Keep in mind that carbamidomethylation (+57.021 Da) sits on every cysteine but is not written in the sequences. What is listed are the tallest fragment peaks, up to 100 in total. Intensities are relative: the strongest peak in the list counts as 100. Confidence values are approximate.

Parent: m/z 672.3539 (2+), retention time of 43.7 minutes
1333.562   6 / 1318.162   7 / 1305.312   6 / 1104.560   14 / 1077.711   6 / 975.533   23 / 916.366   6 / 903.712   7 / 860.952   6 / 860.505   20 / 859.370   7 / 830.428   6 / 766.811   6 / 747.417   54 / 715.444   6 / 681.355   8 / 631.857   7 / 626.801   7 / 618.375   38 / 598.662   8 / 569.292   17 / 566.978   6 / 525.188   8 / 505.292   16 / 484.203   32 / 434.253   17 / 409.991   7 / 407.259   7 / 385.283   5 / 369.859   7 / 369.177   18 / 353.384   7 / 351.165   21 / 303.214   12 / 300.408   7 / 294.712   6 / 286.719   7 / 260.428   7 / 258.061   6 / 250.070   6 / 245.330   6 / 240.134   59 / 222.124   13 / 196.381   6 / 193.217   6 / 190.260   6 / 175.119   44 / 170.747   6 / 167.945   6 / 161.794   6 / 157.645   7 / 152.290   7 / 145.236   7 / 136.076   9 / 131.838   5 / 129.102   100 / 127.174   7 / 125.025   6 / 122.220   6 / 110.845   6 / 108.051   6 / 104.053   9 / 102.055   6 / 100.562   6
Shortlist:
- (pyro)-QKEDLELAMKR, high
Modifications: cyclisation to pyroglutamate on the N-terminus
Theoretical neutral mass: 1342.6915 Da
Precursor mass error: +1.3 ppm
Intensity explained: 47%
Fragment ions:
m/z 175.119: y1
m/z 303.214: y2
m/z 434.253: y3
m/z 505.292: y4
m/z 618.375: y5
m/z 747.417: y6
m/z 860.505: y7
m/z 975.533: y8
m/z 240.134: b2
m/z 369.177: b3
m/z 484.203: b4
m/z 222.124: b2-H2O
m/z 351.165: b3-H2O
m/z 102.055: E immonium
m/z 104.053: M immonium

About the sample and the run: Sample source (organism): Homo sapiens. The sample: clinical group: histologically normal; time: adult; material: CD8+ T cells; extract: basic reversed-phase peptide fractionation; method: basic reversed-phase fractionation, LTQ Orbitrap Velos; fraction: 03. Cleaved with trypsin. How were the ions fragmented? By HCD.